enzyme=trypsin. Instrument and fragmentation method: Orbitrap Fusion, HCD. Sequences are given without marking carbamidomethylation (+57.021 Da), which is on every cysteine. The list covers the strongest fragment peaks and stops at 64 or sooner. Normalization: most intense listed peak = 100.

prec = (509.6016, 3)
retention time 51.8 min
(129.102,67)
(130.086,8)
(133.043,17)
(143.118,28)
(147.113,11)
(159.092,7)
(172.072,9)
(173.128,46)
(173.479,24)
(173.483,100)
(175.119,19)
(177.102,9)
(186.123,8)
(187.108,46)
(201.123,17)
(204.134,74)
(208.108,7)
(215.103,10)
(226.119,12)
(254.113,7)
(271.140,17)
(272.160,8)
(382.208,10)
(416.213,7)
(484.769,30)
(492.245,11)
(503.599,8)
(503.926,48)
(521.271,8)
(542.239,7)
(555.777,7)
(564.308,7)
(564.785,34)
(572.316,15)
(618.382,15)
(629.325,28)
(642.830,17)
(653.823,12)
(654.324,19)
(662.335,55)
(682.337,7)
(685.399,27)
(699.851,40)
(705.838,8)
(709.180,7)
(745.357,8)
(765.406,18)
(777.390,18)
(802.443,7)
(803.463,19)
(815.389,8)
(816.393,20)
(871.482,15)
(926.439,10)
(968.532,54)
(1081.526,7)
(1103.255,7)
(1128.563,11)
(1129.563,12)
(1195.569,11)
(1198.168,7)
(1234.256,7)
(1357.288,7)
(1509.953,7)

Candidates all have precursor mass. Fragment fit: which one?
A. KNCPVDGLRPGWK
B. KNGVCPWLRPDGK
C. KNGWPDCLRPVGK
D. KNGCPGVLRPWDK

B.

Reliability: very strong
Assigned peaks:
147.113	y1
204.134	y2
416.213	y4
572.316	y5
685.399	y6
871.482	y7
968.532	y8
484.769	y8²⁺
1128.563	y9
564.785	y9²⁺
642.830	y11²⁺
699.851	y12²⁺
662.335	b11²⁺
129.102	y1-H2O
130.086	y1-NH3
186.123	y2-H2O
187.108	y2-NH3
555.777	y9-H2O²⁺
226.119	b2-NH3
382.208	b4-NH3
542.239	b5-NH3
653.823	b11-NH3²⁺
682.337	b12-NH3²⁺
503.599	prec-H2O³⁺
503.926	prec-NH3³⁺
172.072	internal NG
271.140	internal NGV
765.406	internal PWLRPD
133.043	C(cam) immonium
159.092	W immonium
654.324	b11-NH3²⁺ 13C
1129.563	y9 13C